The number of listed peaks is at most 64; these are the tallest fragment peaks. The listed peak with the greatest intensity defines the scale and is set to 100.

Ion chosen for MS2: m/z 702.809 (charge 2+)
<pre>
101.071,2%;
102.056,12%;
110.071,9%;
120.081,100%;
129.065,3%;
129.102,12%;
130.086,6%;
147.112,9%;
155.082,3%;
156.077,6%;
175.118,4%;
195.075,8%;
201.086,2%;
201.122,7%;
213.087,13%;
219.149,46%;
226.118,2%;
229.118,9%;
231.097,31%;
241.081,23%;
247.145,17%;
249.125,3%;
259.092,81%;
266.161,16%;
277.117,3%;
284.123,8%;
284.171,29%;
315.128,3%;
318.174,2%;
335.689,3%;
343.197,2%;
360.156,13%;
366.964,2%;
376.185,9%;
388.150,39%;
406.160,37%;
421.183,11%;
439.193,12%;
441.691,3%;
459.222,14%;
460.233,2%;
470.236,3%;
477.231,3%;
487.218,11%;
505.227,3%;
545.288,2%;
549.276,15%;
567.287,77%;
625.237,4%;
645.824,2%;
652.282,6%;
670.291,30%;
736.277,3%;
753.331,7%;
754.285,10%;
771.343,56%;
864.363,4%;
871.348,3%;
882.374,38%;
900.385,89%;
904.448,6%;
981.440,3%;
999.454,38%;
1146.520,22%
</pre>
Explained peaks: 147.112 (y1), 284.171 (y2), 470.236 (y4), 567.287 (y5), 670.291 (y6), 771.343 (y7), 900.385 (y8), 999.454 (y9), 1146.520 (y10), 259.092 (b2), 406.160 (b3), 505.227 (b4), 129.102 (y1-H2O), 130.086 (y1-NH3), 266.161 (y2-H2O), 549.276 (y5-H2O), 652.282 (y6-H2O), 753.331 (y7-H2O), 882.374 (y8-H2O), 441.691 (y8-H2O++), 981.440 (y9-H2O), 241.081 (b2-H2O), 388.150 (b3-H2O), 487.218 (b4-H2O), 102.056 (a1), 231.097 (a2), 477.231 (a4), 155.082 (internal PG), 201.122 (internal VE-CO), 219.149 (internal FV-CO), 229.118 (internal VE), 247.145 (internal FV), 249.125 (internal EF-CO), 277.117 (internal EF), 284.123 (internal PGE), 376.185 (internal EFV), 421.183 (internal PGEH), 110.071 (imm. H), 120.081 (imm. F)
Peptide matches:
  EEFVETCPGEHK, 0.99
Mods: none; Formula: C60H89N15O22S; Share of listed intensity explained: 88%; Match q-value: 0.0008

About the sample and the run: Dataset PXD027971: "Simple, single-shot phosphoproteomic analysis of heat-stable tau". Species in the dataset: Macaca mulatta and Rattus norvegicus. Recorded for this sample: material: dorsolateral prefrontal cortex; time: 19.5 years of age; age group: aged, low tau phosphorylation; extract: heat-stable fraction, total lysate (unenriched). The protein sample was treated with trypsin for digestion. The mass spectrometer used for acquisition was Q Exactive.